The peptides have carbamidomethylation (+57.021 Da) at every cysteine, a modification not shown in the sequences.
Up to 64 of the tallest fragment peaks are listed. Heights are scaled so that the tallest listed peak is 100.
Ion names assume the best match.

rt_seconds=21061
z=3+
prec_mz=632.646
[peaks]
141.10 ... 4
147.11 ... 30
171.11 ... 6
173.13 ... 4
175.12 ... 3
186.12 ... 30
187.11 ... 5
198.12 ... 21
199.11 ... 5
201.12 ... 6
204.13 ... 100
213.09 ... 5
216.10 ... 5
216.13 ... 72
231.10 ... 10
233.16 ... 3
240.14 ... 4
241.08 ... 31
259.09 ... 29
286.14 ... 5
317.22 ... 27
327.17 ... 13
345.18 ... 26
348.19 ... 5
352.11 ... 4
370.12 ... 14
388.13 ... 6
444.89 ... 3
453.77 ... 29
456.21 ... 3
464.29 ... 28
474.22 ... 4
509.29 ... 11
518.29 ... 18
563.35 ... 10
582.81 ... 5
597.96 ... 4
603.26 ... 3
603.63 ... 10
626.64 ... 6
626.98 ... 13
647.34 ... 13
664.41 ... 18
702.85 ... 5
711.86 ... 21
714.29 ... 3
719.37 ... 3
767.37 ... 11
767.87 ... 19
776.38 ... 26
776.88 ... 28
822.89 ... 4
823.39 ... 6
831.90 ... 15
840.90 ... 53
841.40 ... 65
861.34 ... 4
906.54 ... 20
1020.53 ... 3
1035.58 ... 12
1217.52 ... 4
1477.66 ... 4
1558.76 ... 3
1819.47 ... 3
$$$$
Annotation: y1 +K (147.11), y2 +G (204.13), y3 +I (317.22), y4 +F (464.29), y5 +V (563.35), y6 +T (664.41), y9 +GGK (906.54), y9(2+) (453.77), y10 +E (1035.58), y10(2+) (518.29), y11(2+) +E (582.81), y12(2+) +E (647.34), y13(2+) +E (711.86), y14(2+) +E (776.38), y15(2+) +E (840.90), y16(3+) +K (603.63), b2 +SK (216.13), b3 +E (345.18), b4 +E (474.22), b5 +E (603.26), b7 +EE (861.34), y2-H2O (186.12), y2-NH3 (187.11), y10-H2O(2+) (509.29), y13-H2O(2+) (702.85), y14-H2O(2+) (767.37), y14-NH3(2+) (767.87), y15-H2O(2+) (831.90), b2-H2O (198.12), b2-NH3 (199.11), b3-H2O (327.17), b4-H2O (456.21), b6-H2O (714.29), p-H2O(3+) (626.64), p-NH3(3+) (626.98), internal IG (171.11), internal TV-CO (173.13), internal TV (201.12), internal EE-CO (231.10), internal EE-H2O (241.08), internal EE (259.09), internal TVF (348.19), internal EEE-H2O (370.12), internal EEE (388.13), y14(2+) 13C (776.88), y15(2+) 13C (841.40)
Peptide: SKEEEEEEGGKTVFIGK
How sure: 0.99
Chemical formula: C81H130N20O32
Bond coverage: 14 of 16
Source protein: RRM domain-containing protein (TRIADDRAFT_57615, B3RZY1)
Position in protein: 321-337
Order not shown by the fragments: G9-K11

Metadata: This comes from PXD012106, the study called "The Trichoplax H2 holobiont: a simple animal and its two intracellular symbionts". The sample under study is from Trichoplax sp. H2. Recorded for this sample: material: whole animals. Digest: trypsin. Recorded with HCD fragmentation (instrument: Q Exactive).